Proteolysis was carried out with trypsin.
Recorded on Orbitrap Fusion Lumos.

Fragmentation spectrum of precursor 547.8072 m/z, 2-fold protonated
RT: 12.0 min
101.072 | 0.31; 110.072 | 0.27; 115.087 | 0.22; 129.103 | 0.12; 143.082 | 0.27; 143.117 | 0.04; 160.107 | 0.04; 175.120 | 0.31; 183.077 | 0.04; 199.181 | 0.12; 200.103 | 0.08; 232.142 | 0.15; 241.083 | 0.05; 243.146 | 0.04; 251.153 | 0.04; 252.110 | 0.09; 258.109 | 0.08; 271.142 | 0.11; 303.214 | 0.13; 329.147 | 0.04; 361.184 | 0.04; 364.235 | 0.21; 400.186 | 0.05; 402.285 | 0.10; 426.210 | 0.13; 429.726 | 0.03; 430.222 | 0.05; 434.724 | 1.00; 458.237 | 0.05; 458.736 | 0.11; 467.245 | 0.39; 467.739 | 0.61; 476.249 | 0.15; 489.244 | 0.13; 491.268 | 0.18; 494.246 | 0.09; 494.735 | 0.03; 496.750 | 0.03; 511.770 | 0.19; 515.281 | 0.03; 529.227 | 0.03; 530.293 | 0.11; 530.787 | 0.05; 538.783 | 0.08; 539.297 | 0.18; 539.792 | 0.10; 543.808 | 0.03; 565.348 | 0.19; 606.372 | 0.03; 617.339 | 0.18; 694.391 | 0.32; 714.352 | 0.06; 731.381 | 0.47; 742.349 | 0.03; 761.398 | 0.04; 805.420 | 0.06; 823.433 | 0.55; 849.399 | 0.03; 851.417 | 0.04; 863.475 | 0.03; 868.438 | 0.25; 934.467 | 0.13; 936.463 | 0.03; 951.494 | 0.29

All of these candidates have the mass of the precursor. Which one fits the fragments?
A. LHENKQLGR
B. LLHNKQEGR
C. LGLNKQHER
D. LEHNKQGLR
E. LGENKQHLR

Choice B (LLHNKQEGR). Number of matched b and y ions: 5 for A, 12 for B, 2 for C, 2 for D and 2 for E.

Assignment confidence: 99%
Explained peaks: y7++ 434.724 | y6+ 731.381 | immonium Q 101.072 | y1+ 175.120 | immonium H 110.072 | y7+ 868.438 | b3+ 364.235 | y5+ 617.339 | y8++ 491.268 | prec-NH3++ 539.297 | y2+ 232.142 | y7-NH3++ 426.210 | y4+ 489.244 | a2+ 199.181 | y6-NH3+ 714.352 | y3+ 361.184 | y7-NH3+ 851.417 | b7+ 863.475 | b5+ 606.372